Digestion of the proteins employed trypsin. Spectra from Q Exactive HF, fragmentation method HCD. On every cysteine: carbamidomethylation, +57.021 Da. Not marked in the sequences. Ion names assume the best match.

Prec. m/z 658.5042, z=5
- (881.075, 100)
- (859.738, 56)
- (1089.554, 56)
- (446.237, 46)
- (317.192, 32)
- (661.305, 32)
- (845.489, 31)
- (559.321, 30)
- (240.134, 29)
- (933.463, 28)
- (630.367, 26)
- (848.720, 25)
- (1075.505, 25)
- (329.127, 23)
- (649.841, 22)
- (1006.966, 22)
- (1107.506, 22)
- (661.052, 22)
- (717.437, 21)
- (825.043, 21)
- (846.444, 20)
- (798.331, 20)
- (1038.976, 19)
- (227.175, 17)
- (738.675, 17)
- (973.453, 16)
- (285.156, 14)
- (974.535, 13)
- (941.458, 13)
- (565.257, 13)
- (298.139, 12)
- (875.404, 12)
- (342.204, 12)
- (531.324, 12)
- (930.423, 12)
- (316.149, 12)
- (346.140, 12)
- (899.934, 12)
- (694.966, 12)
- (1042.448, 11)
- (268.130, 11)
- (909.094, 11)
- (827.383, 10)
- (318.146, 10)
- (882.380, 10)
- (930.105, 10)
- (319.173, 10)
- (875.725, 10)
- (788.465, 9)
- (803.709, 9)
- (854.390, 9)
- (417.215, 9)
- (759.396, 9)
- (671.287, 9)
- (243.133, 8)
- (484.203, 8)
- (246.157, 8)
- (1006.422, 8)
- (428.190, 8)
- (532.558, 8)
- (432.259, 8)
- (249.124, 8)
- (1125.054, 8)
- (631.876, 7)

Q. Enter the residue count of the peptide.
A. Residues: 29.

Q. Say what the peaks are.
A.
y23 3+	881.08
y4	446.24
y3	317.19
y5	559.32
y9	933.46
y6	630.37
y22 3+	848.72
b10	1075.51
int PAC	329.13
y19 2+	1107.51
y21 3+	825.04
y8	846.44
y18 2+	1038.98
y19 3+	738.68
y17 2+	973.45
b3	285.16
y17-CH4SO 2+	941.46
int PACVH	565.26
int VDT-H2O	298.14
int VDT	316.15
y16 2+	899.93
b3-NH3	268.13
y24 3+	930.11
int TFPA	417.22
y7	759.40
int LE	243.13
b5-NH3	484.20
y2	246.16
int TF	249.12

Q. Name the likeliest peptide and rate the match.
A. ANVDTFPACVHMM[Oxidation]SNEREHLSSEALEAAR (0.85); alternatively ANVDTFPACVHM[Oxidation]MSNEREHLSSEALEAAR (0.10)
The doubt is over which residue is modified.